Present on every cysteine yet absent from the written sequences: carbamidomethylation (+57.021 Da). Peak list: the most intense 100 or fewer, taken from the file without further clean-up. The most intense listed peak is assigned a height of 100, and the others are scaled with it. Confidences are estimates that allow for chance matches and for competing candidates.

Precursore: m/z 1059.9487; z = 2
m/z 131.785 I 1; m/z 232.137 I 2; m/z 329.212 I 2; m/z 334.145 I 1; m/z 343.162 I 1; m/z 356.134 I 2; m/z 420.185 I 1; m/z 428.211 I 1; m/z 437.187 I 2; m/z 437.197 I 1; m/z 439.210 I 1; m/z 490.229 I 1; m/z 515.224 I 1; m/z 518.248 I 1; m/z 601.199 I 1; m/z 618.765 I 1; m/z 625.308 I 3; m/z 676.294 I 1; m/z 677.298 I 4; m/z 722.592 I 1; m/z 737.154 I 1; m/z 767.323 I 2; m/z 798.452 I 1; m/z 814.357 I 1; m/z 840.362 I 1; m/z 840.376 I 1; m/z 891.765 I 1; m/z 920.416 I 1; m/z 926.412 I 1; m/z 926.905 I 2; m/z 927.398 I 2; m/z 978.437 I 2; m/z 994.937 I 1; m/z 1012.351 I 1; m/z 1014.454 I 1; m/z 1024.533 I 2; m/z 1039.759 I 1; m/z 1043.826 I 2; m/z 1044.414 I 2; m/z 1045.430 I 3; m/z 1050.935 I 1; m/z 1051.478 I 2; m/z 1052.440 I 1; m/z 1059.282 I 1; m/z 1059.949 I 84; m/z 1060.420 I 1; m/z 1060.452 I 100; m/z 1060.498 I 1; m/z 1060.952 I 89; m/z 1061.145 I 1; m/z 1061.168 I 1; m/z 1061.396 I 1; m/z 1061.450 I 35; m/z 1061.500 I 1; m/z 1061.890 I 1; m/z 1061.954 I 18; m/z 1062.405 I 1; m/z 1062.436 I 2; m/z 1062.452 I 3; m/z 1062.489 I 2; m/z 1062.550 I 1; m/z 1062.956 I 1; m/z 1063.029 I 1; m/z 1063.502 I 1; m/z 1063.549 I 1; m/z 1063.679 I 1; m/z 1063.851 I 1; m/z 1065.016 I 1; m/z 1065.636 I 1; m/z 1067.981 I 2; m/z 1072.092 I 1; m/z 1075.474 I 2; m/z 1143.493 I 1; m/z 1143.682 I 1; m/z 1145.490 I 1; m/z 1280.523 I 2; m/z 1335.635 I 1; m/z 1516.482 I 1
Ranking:
#1 MHSVGICGSDVHYWEEGR - high
Modified residues: only the fixed ones | Chemical formula: C90H131N27O29S2 | Share of listed intensity explained: 70% | Backbone bonds with an ion: 8 of 17 | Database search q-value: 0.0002 | Precursor neutral mass: 2117.883 Da | Stretches of unproven order: M1-S3, V4-I6, C7-D10, G17-R18
Fragment annotation: y2 232.137; y3-H2O 343.162; b3 356.134; b4-H2O 437.197; y4 490.229; b6 625.308; y5 676.294; b7-H2O 767.323; b10 1044.414; precursor-H2O(2+) 1050.935; precursor(2+) 1059.949; precursor(2+) isotope 1060.452; precursor(2+) 2nd isotope 1060.952; y8 1075.474; b11 1143.493; b12 1280.523

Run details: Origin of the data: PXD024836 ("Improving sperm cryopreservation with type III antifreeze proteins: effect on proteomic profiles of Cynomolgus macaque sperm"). The enzyme used for digestion was trypsin. Data were collected on timsTOF Pro.